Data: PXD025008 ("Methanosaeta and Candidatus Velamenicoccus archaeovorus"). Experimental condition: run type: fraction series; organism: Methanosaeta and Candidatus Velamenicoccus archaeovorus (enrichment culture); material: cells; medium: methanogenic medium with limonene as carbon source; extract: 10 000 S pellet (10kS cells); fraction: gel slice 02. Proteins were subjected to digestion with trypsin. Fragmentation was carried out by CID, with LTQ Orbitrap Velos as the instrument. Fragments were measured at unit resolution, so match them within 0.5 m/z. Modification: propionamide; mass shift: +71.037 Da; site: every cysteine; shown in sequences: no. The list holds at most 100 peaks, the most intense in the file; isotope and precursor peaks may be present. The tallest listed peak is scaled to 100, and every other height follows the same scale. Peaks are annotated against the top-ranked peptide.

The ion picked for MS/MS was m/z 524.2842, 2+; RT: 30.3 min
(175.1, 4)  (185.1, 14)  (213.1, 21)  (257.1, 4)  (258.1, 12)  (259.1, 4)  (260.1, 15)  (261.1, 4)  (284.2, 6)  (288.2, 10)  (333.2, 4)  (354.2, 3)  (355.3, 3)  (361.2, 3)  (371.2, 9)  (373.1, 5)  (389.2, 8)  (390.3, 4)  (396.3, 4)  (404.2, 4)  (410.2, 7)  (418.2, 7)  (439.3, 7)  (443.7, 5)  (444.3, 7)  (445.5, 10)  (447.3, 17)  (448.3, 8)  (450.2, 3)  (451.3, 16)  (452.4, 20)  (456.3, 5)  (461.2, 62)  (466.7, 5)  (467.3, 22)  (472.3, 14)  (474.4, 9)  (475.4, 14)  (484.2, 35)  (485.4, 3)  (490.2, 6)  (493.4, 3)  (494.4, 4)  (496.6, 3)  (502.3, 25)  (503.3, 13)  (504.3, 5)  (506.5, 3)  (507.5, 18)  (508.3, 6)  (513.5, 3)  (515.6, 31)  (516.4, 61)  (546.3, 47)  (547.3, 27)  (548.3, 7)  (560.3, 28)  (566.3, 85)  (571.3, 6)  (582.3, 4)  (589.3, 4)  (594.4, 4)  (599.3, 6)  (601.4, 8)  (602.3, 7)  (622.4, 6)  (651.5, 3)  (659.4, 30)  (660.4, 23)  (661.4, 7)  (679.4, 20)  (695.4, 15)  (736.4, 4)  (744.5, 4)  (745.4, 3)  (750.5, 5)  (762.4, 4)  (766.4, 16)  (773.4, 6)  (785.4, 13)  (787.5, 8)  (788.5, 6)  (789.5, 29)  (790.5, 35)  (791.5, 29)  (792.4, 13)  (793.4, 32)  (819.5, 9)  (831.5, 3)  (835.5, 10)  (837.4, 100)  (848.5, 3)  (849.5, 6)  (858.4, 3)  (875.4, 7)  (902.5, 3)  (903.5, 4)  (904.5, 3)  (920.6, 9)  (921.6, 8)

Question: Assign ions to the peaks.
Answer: 175.1: y1 | 258.1: b3 | 333.2: y3 | 361.2: a4 | 371.2: b4-H2O | 389.2: b4 | 445.5: y8^2 | 447.3: y4 | 484.2: b5-H2O | 485.4: b5-H2O isotope | 502.3: b5 | 515.6: prec-H2O^2 | 546.3: y5 | 601.4: b6 | 659.4: y6 | 773.4: y7-NH3 | 790.5: y7

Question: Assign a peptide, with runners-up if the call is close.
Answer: TGVMIVNTGR (secure, 99%)

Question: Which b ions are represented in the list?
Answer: b3, b4, b5 and b6.

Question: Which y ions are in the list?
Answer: y1, y3, y4, y5, y6, y7 and y8.